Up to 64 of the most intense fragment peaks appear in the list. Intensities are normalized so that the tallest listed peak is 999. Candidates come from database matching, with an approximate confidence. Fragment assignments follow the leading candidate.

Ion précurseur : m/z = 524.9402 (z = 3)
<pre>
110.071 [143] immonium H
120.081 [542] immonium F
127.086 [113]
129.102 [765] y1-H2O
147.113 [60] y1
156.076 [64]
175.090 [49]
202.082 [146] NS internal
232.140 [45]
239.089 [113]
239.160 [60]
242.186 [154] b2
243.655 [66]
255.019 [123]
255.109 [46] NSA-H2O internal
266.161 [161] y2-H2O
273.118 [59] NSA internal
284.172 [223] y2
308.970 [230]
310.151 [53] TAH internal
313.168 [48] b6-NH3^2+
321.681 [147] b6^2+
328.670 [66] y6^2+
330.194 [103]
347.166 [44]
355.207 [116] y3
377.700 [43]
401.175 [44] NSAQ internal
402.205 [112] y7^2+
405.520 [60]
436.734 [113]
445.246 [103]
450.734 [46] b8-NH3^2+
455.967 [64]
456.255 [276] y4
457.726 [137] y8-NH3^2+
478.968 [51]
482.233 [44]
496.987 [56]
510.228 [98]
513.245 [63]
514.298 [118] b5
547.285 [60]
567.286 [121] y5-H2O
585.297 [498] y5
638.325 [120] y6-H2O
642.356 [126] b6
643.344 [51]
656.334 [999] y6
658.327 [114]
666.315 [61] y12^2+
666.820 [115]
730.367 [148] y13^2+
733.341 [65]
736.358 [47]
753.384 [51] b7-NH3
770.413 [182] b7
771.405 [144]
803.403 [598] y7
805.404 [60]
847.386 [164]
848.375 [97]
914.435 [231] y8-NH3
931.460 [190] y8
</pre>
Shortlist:
1) LKNSAQQFAETAHK 99%
Modifications: none; Cleavages seen: 11 of 13; Source protein: Syntaxin-binding protein 6 (STXBP6, Q8NFX7); Taxon: Homo sapiens; Order not shown by the fragments: N3-A5

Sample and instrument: Sample: Homo sapiens. The fragments were produced by HCD.